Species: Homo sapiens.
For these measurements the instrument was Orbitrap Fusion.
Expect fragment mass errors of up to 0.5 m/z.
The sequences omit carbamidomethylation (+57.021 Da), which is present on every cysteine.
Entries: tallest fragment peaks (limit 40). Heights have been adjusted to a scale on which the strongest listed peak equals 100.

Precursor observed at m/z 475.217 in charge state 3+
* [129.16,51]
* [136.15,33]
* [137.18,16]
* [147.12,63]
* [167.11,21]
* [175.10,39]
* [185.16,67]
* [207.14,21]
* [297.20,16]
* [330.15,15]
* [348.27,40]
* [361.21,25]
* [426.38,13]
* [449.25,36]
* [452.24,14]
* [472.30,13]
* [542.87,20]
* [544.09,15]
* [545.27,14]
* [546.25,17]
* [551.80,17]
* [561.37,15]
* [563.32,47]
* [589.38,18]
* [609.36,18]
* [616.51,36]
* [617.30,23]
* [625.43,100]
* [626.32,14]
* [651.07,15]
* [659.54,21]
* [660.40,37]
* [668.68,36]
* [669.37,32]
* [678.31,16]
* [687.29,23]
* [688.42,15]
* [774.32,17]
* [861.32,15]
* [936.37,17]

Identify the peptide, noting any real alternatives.
SSFR(+10)EEDNTYR(+10)
Certainty: 99%

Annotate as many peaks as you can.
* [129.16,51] ?
* [136.15,33] Imm-Y
* [137.18,16] ?
* [147.12,63] a2
* [167.11,21] y1-H2O
* [175.10,39] b2
* [185.16,67] y1
* [207.14,21] ?
* [297.20,16] ?
* [330.15,15] ?
* [348.27,40] y2
* [361.21,25] ?
* [426.38,13] ?
* [449.25,36] y3
* [452.24,14] ?
* [472.30,13] ?
* [542.87,20] y8-H2O 2+
* [544.09,15] ?
* [545.27,14] ?
* [546.25,17] y4-NH3
* [551.80,17] y8 2+
* [561.37,15] ?
* [563.32,47] y4
* [589.38,18] ?
* [609.36,18] ?
* [616.51,36] ?
* [617.30,23] ?
* [625.43,100] y9 2+
* [626.32,14] ?
* [651.07,15] ?
* [659.54,21] ?
* [660.40,37] ?
* [668.68,36] y10 2+
* [669.37,32] ?
* [678.31,16] y5
* [687.29,23] ?
* [688.42,15] ?
* [774.32,17] ?
* [861.32,15] b7
* [936.37,17] y7

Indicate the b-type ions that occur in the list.
b2 and b7.

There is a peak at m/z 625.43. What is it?
The ion observed at m/z 625.43 is y9 2+. It represents the last 9 residues (FREEDNTYR), charge 2+.